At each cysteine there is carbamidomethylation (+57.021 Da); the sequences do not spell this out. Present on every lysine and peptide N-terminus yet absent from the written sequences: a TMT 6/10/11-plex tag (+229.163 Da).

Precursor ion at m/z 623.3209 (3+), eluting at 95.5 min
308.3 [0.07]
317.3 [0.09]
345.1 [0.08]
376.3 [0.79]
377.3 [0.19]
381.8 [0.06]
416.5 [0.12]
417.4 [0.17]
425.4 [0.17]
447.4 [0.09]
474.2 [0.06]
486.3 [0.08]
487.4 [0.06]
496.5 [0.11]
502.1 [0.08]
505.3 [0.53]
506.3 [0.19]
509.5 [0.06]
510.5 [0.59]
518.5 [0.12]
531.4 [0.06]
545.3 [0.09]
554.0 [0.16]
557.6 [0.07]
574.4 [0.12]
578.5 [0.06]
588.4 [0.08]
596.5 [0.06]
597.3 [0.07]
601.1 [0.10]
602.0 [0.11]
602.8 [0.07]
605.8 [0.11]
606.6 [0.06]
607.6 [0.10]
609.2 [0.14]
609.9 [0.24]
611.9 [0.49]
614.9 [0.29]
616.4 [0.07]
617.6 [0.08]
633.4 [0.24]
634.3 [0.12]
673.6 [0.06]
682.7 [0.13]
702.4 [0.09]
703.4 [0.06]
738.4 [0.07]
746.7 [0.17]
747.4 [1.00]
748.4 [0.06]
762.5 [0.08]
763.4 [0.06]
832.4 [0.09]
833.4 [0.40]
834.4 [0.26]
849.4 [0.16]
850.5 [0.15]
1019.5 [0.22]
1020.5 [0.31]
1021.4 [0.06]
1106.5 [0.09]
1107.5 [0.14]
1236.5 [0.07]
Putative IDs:
1. QVMNMWSEQEK	firm
Modified residues: only the fixed ones
Elemental formula: C75[13C]8H132N18[15N]2O24S2
Calculated mass: 1866.9374 Da
Mass error: +1.9 ppm
Share of listed intensity explained: 52%
Backbone bonds with an ion: 8 of 10
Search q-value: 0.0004
Protein: Nuclear receptor corepressor 2 (NCOR2, Q9Y618)
Organism: Homo sapiens
Neutral mass: 1866.941 Da
Stretches of unproven order: Q1-M3
Marked peaks: {"317.3": "y3^2", "376.3": "y1", "377.3": "y1 isotope", "381.8": "y4^2", "417.4": "b5^2", "425.4": "y5^2", "505.3": "y2", "506.3": "y2 isotope", "510.5": "b6^2", "518.5": "y6^2", "554.0": "b7^2", "588.4": "b3", "609.2": "b8-18^2", "616.4": "y3-17", "617.6": "precursor-18^3", "633.4": "y3", "634.3": "y3 isotope", "673.6": "b9-18^2", "682.7": "b9^2", "702.4": "b4", "762.5": "y4", "832.4": "y5-17", "833.4": "b5", "834.4": "b5 isotope", "849.4": "y5", "1019.5": "b6", "1106.5": "b7"}

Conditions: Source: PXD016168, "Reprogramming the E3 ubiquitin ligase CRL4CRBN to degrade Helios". The biological source of the sample is Homo sapiens. Experimental condition: run type: fraction series; strain: Jurkat; material: cells; health: T-cell acute lymphoblastic leukemia cell line; time: 4 hours; tmt channels: vehicle (DMSO) x3, ALV1 1 µM, ALV2 1 µM; fraction: 3. The proteins underwent trypsin digestion. Instrument: Orbitrap Fusion Lumos, CID. Fragments were measured at unit resolution, so match them within 0.5 m/z.